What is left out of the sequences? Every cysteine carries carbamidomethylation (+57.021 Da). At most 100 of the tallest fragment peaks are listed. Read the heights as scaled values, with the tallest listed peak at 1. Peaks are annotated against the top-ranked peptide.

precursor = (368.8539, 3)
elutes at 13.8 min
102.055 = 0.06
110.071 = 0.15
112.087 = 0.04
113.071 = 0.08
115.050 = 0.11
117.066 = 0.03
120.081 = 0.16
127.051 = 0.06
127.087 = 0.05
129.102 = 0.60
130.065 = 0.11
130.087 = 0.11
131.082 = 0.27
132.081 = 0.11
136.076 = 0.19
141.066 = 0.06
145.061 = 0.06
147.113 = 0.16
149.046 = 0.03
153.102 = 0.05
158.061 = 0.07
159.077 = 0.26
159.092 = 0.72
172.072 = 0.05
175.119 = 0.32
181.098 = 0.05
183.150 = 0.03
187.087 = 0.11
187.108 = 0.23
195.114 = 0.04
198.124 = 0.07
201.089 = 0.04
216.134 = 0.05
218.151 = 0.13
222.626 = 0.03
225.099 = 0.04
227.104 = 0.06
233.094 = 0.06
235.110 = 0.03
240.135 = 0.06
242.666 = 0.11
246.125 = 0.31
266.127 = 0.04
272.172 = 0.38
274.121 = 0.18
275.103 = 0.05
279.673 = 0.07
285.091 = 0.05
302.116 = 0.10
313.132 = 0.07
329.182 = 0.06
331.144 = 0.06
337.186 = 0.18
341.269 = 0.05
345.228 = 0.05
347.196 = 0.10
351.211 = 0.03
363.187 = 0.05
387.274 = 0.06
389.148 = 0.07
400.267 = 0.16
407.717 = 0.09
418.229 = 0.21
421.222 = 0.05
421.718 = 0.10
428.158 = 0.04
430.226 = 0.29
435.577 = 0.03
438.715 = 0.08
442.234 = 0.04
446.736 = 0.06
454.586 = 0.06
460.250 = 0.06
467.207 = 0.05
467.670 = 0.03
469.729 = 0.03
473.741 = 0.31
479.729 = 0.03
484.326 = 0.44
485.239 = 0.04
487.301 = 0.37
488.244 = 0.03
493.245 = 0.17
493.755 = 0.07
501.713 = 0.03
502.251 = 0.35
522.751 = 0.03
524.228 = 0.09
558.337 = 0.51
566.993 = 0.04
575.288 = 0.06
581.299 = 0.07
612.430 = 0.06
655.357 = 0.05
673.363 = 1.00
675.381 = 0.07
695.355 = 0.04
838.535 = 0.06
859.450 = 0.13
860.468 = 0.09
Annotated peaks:
  175.12 y1
  272.17 y2
  400.27 y3
  487.30 y4
  558.34 y5
  279.67 y5²⁺
  673.36 y6
  337.19 y6²⁺
  859.45 y7
  430.23 y7²⁺
  473.74 y8²⁺
  502.25 y9²⁺
  159.08 b2
  655.36 y6-H2O
  421.22 y7-H2O²⁺
  421.72 y7-NH3²⁺
  493.25 y9-H2O²⁺
  141.07 b2-H2O
  131.08 a2
  117.07 int. GS-CO
  127.05 int. GS-H2O
  145.06 int. GS
  198.12 int. SK-H2O
  216.13 int. SK
  246.13 int. SW-CO
  274.12 int. SW
  302.12 int. WD
  389.15 int. SWD
  112.09 imm R-NH3
  159.09 imm W
Leading candidate: TGSWDASKPR
Reliability: firm
Modified residues: none
Chemical formula: C47H73N15O16
Calculated mass: 1103.5360 Da
Intensity explained: 54%
Protein: Thyroglobulin (TG, P01266)
Order not shown by the fragments: none

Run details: Source species: Homo sapiens. Fragmentation was carried out by HCD.